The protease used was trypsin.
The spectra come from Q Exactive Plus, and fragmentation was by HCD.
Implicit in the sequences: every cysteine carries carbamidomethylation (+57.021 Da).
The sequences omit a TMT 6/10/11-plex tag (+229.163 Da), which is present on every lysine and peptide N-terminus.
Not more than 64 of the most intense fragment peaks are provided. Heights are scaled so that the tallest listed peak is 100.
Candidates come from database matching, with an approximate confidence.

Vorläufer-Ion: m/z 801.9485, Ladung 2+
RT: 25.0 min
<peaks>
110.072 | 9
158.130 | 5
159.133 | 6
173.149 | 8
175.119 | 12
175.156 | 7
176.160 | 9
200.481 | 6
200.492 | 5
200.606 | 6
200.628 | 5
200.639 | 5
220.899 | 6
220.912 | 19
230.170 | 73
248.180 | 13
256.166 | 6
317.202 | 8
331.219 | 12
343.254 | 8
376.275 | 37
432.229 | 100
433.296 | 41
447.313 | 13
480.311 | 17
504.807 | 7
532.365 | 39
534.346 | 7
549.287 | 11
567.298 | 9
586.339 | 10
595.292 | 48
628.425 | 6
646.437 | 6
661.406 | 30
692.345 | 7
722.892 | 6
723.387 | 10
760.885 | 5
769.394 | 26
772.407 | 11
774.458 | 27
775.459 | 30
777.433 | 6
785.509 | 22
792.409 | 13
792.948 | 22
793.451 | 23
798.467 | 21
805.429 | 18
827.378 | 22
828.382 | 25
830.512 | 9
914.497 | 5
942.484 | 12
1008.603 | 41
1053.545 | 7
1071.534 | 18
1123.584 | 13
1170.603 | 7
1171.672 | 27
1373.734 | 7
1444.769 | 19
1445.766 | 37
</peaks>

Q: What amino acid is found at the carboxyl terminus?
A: Lysine (K)

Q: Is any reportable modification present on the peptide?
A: No modification to report.

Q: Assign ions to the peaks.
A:
- immonium H, 110.072
- whole tag, 230.170
- b1, 317.202
- y1, 376.275
- b2, 432.229
- y2, 433.296
- y7(2+), 504.807
- y3, 532.365
- a3, 567.298
- y8(2+), 586.339
- b3, 595.292
- y4, 661.406
- b4, 692.345
- a5, 777.433
- precursor-H2O(2+), 792.948
- precursor-H2O(2+) M+1, 793.451
- y5, 798.467
- b5, 805.429
- a6, 914.497
- b6, 942.484
- y7, 1008.603
- b7, 1071.534
- b8, 1170.603
- y8, 1171.672

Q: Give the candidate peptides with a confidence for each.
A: SDYPLHEVGK (0.99)